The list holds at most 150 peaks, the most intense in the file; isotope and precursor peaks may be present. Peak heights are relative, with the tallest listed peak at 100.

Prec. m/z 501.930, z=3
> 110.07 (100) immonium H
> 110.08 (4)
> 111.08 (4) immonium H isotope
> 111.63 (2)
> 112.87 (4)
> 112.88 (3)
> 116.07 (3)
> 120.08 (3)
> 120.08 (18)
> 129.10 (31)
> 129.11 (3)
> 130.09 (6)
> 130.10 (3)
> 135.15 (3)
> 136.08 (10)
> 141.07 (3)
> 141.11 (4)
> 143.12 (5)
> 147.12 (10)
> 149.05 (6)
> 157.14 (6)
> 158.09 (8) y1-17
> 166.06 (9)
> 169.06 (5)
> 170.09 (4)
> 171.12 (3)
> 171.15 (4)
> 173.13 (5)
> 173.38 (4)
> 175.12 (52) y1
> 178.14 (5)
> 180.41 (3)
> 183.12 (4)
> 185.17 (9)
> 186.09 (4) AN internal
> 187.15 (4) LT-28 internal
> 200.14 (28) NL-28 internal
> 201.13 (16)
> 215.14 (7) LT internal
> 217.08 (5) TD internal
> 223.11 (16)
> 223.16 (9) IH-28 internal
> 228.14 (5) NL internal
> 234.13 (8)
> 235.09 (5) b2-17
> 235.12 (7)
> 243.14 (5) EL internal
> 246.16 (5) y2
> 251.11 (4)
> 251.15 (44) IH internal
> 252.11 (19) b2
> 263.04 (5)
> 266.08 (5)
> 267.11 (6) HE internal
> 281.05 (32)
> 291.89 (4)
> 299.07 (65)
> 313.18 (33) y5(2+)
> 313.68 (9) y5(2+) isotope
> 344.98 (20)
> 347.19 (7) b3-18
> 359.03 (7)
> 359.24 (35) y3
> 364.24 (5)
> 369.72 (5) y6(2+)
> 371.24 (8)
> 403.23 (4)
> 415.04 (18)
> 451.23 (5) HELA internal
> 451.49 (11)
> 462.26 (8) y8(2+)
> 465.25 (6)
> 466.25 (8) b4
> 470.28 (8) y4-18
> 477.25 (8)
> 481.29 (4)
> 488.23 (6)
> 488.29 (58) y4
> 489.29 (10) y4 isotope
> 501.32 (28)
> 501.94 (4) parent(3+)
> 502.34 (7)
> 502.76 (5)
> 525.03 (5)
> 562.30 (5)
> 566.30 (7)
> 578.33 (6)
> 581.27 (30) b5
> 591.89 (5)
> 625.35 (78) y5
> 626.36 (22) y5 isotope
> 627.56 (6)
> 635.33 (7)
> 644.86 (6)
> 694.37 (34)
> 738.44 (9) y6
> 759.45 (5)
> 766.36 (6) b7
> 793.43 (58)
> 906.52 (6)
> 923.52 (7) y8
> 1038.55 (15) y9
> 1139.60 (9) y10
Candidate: HNLTDANIHELAR, 99%
Mods: none
Chemical formula: C63H102N22O21
Monoisotopic mass: 1502.7590 Da
Explained intensity: 52%
Source protein: Vacuolar protein sorting-associated protein 4A (VPS4A, Q9UN37)
Position in protein: 312-324
Residues whose order the peaks leave open: H1-N2, A6-N7

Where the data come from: Material from Homo sapiens was analysed. The fragmentation method was HCD.